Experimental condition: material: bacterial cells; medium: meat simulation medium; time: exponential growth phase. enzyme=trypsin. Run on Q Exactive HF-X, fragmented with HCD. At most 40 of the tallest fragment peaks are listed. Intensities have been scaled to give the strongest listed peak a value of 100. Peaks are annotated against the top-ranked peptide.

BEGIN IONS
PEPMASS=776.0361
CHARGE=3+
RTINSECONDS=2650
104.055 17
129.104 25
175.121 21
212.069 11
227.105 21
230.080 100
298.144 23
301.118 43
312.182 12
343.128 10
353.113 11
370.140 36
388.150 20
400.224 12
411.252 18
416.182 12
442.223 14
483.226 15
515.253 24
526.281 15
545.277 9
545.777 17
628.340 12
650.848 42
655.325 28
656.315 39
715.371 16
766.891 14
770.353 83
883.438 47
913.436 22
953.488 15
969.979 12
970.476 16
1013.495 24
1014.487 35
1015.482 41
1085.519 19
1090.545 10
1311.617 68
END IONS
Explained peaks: 175.121 (y1+ +R) | 312.182 (y2+ +H) | 411.252 (y3+ +V) | 526.281 (y4+ +D) | 655.325 (y5+ +E) | 770.353 (y6+ +D) | 883.438 (y7+ +I) | 442.223 (y7++) | 1014.487 (y8+ +M) | 1085.519 (y9+ +A) | 1311.617 (y11+ +PE) | 656.315 (y11++) | 913.436 (y16++) | 969.979 (y17++ +I) | 1013.495 (y18++ +S) | 230.080 (b2+ +DN) | 301.118 (b3+ +A) | 388.150 (b4+ +S) | 1015.482 (b10+) | 212.069 (b2-H2O+) | 370.140 (b4-H2O+) | 483.226 (b5-H2O+) | 227.105 (int. PE) | 298.144 (int. PEA) | 400.224 (int. GDKV) | 416.182 (int. DGDK) | 104.055 (Imm-M) | 970.476 (y17++ iso1)
Possible peptides:
- DNASIDGDKVPEAMIDEDVHR: 0.99
Mods: none | Molecular formula: C95H152N28O38S | Precursor mass error: +13.8 ppm | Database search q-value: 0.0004 | Stretches of unproven order: D1-N2, D6-V10, P11-E12